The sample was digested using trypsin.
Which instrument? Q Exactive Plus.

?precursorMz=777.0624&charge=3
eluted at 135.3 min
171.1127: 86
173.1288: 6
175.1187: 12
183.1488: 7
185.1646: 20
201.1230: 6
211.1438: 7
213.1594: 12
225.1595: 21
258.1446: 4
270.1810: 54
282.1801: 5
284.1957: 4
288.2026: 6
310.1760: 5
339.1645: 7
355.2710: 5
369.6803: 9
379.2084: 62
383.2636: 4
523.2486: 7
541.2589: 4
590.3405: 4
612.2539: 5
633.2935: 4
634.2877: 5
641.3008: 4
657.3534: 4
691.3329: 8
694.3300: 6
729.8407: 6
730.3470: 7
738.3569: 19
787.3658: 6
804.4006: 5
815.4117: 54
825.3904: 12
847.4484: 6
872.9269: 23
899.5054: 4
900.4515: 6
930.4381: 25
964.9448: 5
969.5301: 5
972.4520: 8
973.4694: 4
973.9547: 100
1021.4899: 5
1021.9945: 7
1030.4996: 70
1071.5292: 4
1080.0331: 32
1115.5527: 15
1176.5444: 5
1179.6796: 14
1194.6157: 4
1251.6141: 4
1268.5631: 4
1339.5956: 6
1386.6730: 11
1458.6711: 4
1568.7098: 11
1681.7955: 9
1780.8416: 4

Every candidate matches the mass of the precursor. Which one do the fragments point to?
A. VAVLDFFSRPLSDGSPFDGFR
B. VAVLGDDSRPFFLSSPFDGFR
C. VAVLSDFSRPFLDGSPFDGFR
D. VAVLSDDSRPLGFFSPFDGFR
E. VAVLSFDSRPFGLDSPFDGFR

D, that is, VAVLSDDSRPLGFFSPFDGFR.

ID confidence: high, 99%
Peak labels:
m/z 171.1127: b2
m/z 173.1288: internal LS-CO
m/z 175.1187: y1
m/z 183.1488: internal PL-CO
m/z 185.1646: internal VL-CO
m/z 201.1230: internal LS
m/z 211.1438: internal PL
m/z 213.1594: internal VL
m/z 270.1810: b3
m/z 284.1957: internal AVL
m/z 355.2710: a4
m/z 369.6803: y6++
m/z 379.2084: y3
m/z 383.2636: b4
m/z 641.3008: y5
m/z 738.3569: y6
m/z 815.4117: y14++
m/z 825.3904: y7
m/z 872.9269: y15++
m/z 930.4381: y16++
m/z 964.9448: y17-H2O++
m/z 972.4520: y8
m/z 973.9547: y17++
m/z 1021.4899: y18-H2O++
m/z 1021.9945: y18-NH3++
m/z 1030.4996: y18++
m/z 1071.5292: y19-NH3++
m/z 1080.0331: y19++
m/z 1115.5527: y20++
m/z 1176.5444: y10
m/z 1386.6730: y12